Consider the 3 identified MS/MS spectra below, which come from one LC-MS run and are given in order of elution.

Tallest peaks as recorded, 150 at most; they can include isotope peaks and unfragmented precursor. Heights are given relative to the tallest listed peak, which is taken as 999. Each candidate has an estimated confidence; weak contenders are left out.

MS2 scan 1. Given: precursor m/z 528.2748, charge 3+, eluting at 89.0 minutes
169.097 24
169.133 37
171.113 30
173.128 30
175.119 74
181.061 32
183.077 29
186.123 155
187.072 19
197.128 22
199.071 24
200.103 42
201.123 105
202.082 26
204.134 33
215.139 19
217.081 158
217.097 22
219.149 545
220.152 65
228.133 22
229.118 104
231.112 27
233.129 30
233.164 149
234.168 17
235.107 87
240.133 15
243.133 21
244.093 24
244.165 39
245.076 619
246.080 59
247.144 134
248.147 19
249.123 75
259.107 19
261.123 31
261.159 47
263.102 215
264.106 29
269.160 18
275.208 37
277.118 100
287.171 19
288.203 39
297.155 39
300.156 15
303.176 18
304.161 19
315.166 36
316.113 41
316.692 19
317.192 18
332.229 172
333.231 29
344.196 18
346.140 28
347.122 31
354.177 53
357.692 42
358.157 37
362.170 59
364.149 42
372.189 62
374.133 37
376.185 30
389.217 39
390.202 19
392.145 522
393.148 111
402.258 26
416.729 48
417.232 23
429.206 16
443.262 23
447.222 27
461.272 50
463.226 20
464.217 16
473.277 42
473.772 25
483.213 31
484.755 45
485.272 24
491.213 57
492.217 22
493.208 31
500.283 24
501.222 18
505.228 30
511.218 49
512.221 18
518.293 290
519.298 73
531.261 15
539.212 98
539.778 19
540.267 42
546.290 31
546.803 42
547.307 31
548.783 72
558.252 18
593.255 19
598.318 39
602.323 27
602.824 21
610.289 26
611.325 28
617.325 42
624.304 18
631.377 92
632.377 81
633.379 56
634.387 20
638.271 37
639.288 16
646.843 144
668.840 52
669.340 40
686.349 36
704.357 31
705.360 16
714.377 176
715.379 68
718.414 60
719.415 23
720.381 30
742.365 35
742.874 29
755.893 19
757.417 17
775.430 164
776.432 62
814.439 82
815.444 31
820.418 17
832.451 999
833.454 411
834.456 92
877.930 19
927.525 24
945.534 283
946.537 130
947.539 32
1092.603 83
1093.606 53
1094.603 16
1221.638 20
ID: VFDEFIGGSLGEGKK, high
Error: -0.8 ppm
Explained intensity: 74%
Cleavages seen: 12 of 14
Fragment annotation: 275.208 = y_2, 332.229 = y_3, 461.272 = y_4, 518.293 = y_5, 631.377 = y_6, 718.414 = y_7, 775.430 = y_8, 832.451 = y_9, 416.729 = y_9^2+, 945.534 = y_10, 1092.603 = y_11, 546.803 = y_11^2+, 1221.638 = y_12, 611.325 = y_12^2+, 668.840 = y_13^2+, 247.144 = b_2, 362.170 = b_3, 491.213 = b_4, 443.262 = y_4-H2O, 500.283 = y_5-H2O, 757.417 = y_8-H2O, 814.439 = y_9-H2O, 927.525 = y_10-H2O, 602.323 = y_12-H2O^2+, 219.149 = a_2, 171.113 = IG internal, 173.128 = SL-CO internal, 186.123 = GK internal, 187.072 = GE internal, 201.123 = SL internal, 202.082 = GGS internal, 217.081 = DE-CO internal, 228.133 = IGG internal, 233.164 = FI-CO internal, 235.107 = FD-CO internal, 244.093 = GEG internal, 245.076 = DE internal, 249.123 = EF-CO internal, 259.107 = EF-H2O internal, 261.159 = FI internal, 263.102 = FD internal, 277.118 = EF internal, 297.155 = EGK-H2O internal, 300.156 = LGE internal, 315.166 = EGK internal, 372.189 = GEGK internal, 374.133 = FDE-H2O internal, 390.202 = EFI internal, 392.145 = FDE internal, 447.222 = EFIG internal, 505.228 = DEFI internal, 539.212 = FDEF internal, 220.152 = a_2 M+1, 234.168 = FI-CO internal M+1, 246.080 = DE internal M+1, 248.147 = b_2 M+1, 264.106 = FD internal M+1, 333.231 = y_3 M+1, 393.148 = FDE internal M+1, 417.232 = y_9^2+ M+1, 492.217 = b_4 M+1, 519.298 = y_5 M+1, 547.307 = y_11^2+ M+1, 602.824 = y_12-H2O^2+ M+1, 669.340 = y_13^2+ M+1, 719.415 = y_7 M+1, 776.432 = y_8 M+1, 815.444 = y_9-H2O M+1, 833.454 = y_9 M+1, 834.456 = y_9 M+2, 946.537 = y_10 M+1, 947.539 = y_10 M+2, 1093.606 = y_11 M+1, 1094.603 = y_11 M+2

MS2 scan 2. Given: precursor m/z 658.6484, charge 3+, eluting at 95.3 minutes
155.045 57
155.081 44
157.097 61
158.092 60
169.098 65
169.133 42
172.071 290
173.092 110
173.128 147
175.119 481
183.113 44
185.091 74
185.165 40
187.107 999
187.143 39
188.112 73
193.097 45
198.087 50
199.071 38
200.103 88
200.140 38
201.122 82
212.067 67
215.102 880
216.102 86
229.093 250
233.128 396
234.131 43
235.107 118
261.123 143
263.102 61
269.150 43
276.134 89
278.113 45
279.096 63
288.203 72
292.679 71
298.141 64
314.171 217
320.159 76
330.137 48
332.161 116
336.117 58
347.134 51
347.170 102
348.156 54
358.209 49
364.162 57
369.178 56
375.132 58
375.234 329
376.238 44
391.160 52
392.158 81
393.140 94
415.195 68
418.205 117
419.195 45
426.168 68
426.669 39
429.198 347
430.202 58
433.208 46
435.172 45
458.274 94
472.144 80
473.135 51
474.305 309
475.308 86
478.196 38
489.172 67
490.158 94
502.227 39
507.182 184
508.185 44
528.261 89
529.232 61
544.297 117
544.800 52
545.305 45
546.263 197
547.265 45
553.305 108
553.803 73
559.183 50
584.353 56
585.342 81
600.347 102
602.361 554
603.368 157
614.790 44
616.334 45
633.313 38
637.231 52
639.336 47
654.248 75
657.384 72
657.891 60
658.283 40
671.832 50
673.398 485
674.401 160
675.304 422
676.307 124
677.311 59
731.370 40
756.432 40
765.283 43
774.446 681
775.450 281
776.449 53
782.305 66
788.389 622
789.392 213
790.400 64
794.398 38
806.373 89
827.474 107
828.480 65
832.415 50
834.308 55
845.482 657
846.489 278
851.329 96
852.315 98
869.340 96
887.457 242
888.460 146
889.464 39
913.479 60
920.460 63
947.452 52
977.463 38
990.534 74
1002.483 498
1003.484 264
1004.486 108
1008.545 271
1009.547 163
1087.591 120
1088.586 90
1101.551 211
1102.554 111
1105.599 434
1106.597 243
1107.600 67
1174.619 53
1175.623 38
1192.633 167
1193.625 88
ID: NGGYDFQSPYATAQVSLR, high
Error: -2.3 ppm
Explained intensity: 62%
Cleavages seen: 16 of 17
Fragment annotation: 175.119 = y_1, 288.203 = y_2, 375.234 = y_3, 474.305 = y_4, 602.361 = y_5, 673.398 = y_6, 774.446 = y_7, 845.482 = y_8, 1008.545 = y_9, 1105.599 = y_10, 553.305 = y_10^2+, 1192.633 = y_11, 172.071 = b_2, 229.093 = b_3, 392.158 = b_4, 507.182 = b_5, 654.248 = b_6, 782.305 = b_7, 869.340 = b_8, 158.092 = y_1-NH3, 358.209 = y_3-NH3, 584.353 = y_5-H2O, 292.679 = y_5-H2O^2+, 756.432 = y_7-H2O, 827.474 = y_8-H2O, 990.534 = y_9-H2O, 1087.591 = y_10-H2O, 544.297 = y_10-H2O^2+, 1174.619 = y_11-H2O, 155.045 = b_2-NH3, 212.067 = b_3-NH3, 375.132 = b_4-NH3, 489.172 = b_5-H2O, 490.158 = b_5-NH3, 637.231 = b_6-NH3, 765.283 = b_7-NH3, 851.329 = b_8-H2O, 852.315 = b_8-NH3, 364.162 = a_4, 155.081 = AT-H2O internal, 157.097 = SP-CO internal, 169.098 = VS-H2O internal, 173.092 = AT internal, 173.128 = SL-CO internal, 183.113 = SL-H2O internal, 185.091 = SP internal, 187.107 = VS internal, 200.103 = AQ internal, 201.122 = SL internal, 233.128 = PY-CO internal, 235.107 = YA internal, 261.123 = PY internal, 263.102 = DF internal, 276.134 = FQ internal, 278.113 = GGY internal, 279.096 = YD internal, 332.161 = PYA internal, 336.117 = GYD internal, 348.156 = SPY internal, 391.160 = DFQ internal, 393.140 = GGYD internal, 419.195 = SPYA internal, 426.168 = YDF internal, 433.208 = PYAT internal, 478.196 = DFQS internal, 188.112 = VS internal M+1, 234.131 = PY-CO internal M+1, 376.238 = y_3 M+1, 475.308 = y_4 M+1, 508.185 = b_5 M+1, 544.800 = y_10-H2O^2+ M+1, 545.305 = y_10-H2O^2+ M+2, 553.803 = y_10^2+ M+1, 603.368 = y_5 M+1, 674.401 = y_6 M+1, 775.450 = y_7 M+1, 776.449 = y_7 M+2, 828.480 = y_8-H2O M+1, 846.489 = y_8 M+1, 1009.547 = y_9 M+1, 1088.586 = y_10-H2O M+1, 1106.597 = y_10 M+1, 1107.600 = y_10 M+2, 1175.623 = y_11-H2O M+1

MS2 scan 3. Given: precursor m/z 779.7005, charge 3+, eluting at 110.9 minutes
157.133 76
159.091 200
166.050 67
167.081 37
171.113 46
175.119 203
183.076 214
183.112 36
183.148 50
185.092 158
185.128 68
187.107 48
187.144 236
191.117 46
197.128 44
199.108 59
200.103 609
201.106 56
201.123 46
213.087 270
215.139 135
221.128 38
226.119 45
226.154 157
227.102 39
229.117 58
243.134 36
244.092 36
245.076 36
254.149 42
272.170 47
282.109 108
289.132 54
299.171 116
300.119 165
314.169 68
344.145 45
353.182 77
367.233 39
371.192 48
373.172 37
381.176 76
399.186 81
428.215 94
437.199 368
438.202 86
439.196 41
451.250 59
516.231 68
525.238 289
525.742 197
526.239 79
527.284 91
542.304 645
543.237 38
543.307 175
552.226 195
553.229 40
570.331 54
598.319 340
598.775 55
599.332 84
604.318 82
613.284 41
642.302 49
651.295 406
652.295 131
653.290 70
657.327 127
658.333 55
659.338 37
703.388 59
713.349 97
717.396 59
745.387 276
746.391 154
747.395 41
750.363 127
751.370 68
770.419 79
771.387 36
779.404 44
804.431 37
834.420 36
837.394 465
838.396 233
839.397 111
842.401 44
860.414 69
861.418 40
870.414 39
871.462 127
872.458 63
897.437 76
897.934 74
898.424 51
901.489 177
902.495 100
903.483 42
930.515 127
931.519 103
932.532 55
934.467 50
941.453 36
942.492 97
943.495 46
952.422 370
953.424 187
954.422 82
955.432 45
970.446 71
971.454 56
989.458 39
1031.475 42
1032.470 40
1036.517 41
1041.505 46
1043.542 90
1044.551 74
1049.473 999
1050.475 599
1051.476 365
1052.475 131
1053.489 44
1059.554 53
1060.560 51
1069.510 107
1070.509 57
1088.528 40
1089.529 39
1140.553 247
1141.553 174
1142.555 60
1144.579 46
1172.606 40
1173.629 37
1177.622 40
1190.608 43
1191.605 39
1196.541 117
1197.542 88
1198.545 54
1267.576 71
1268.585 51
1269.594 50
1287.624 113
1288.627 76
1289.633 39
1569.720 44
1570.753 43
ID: AQVEDPKSDVAFPDSVVDMMR selected as M+1, fairly high
Explained intensity: 63%
Cleavages seen: 15 of 20
Fragment annotation: 175.119 = y_1, 437.199 = y_3, 552.226 = y_4, 651.295 = y_5, 750.363 = y_6, 837.394 = y_7, 952.422 = y_8, 1049.473 = y_9, 525.238 = y_9^2+, 1196.541 = y_10, 598.775 = y_10^2+, 1267.576 = y_11, 897.437 = y_16^2+, 200.103 = b_2, 299.171 = b_3, 428.215 = b_4, 543.237 = b_5, 970.446 = b_9, 1069.510 = b_10, 1140.553 = b_11, 1287.624 = b_12, 289.132 = y_2-NH3, 516.231 = y_9-H2O^2+, 183.076 = b_2-NH3, 941.453 = b_18-H2O^2+, 171.113 = VA internal, 185.092 = DP-CO internal, 187.107 = SV internal, 201.123 = VE-CO internal, 213.087 = DP internal, 226.154 = PK internal, 229.117 = VE internal, 245.076 = ED internal, 282.109 = PDS-H2O internal, 300.119 = PDS internal, 344.145 = VED internal, 373.172 = SDVA internal, 399.186 = PDSV internal, 527.284 = PKSDV internal, 598.319 = PKSDVA internal, 613.284 = PDSVVD internal, 201.106 = b_2 M+1, 438.202 = y_3 M+1, 525.742 = y_9^2+ M+1, 526.239 = y_9^2+ M+2, 553.229 = y_4 M+1, 652.295 = y_5 M+1, 751.370 = y_6 M+1, 838.396 = y_7 M+1, 839.397 = y_7 M+2, 897.934 = y_16^2+ M+1, 953.424 = y_8 M+1, 954.422 = y_8 M+2, 955.432 = y_8 M+3, 971.454 = b_9 M+1, 1050.475 = y_9 M+1, 1051.476 = y_9 M+2, 1052.475 = y_9 M+3, 1070.509 = b_10 M+1, 1141.553 = b_11 M+1, 1142.555 = b_11 M+2, 1197.542 = y_10 M+1, 1198.545 = y_10 M+2, 1268.585 = y_11 M+1, 1269.594 = y_11 M+2, 1288.627 = b_12 M+1, 1289.633 = b_12 M+2
Probably mixed in: AIEIVKLPESLGGEPTVGFQPR (3+), giving 185.128 = b_2, 272.170 = y_2, 314.169 = b_3, 604.318 = y_5, 703.388 = y_6, 804.431 = y_7, 901.489 = y_8, 1144.579 = y_11

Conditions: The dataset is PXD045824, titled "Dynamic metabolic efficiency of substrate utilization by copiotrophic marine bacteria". The study's record names Alteromonas macleodii and Ruegeria pomeroyi DSS-3. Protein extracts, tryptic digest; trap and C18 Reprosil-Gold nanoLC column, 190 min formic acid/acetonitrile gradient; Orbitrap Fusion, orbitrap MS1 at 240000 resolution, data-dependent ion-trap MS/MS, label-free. Experimental condition: strain: DSS-3; material: cells; medium: acetate. The peptides result from digestion with trypsin. For these measurements the instrument was Orbitrap Fusion.